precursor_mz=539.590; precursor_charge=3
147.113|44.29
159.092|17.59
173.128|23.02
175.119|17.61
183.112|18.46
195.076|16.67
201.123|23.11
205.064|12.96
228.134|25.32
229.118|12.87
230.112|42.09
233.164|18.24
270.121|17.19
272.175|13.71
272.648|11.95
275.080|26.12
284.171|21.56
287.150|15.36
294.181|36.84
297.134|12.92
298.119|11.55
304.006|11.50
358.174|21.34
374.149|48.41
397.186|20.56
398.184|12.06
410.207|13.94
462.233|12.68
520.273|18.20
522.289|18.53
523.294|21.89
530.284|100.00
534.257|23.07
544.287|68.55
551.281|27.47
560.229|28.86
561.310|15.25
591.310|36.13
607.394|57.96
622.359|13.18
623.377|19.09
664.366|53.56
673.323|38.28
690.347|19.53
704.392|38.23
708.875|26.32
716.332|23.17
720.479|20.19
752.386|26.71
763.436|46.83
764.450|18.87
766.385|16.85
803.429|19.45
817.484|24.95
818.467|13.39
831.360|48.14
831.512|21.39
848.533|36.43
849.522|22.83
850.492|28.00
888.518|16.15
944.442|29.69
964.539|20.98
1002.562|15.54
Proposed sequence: C(cam)NVWILDGDPYHK
Confidence: 0.99
PTMs: carbamidomethylation on C1 | Chemical formula: C73H105N19O21S | Monoisotopic mass: 1615.7453 Da | Matched intensity: 23% | Cleavages seen: 9 of 12 | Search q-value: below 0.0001 | Protein's organism: Bos taurus | Observed mass: 1615.748 Da | Order not shown by the fragments: C1-N2, G8-D9, P10-Y11
Peak identities: 147.113: y1 | 284.171: y2 | 544.287: y4 | 272.648: y4++ | 716.332: y6 | 831.360: y7 | 944.442: y8 | 275.080: b2 | 374.149: b3 | 560.229: b4 | 398.184: PYH internal | 159.092: W immonium

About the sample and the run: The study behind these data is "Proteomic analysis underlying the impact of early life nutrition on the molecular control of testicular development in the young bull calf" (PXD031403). This sample is of Bos taurus origin. The peptides result from digestion with trypsin. These are HCD spectra acquired on Q Exactive.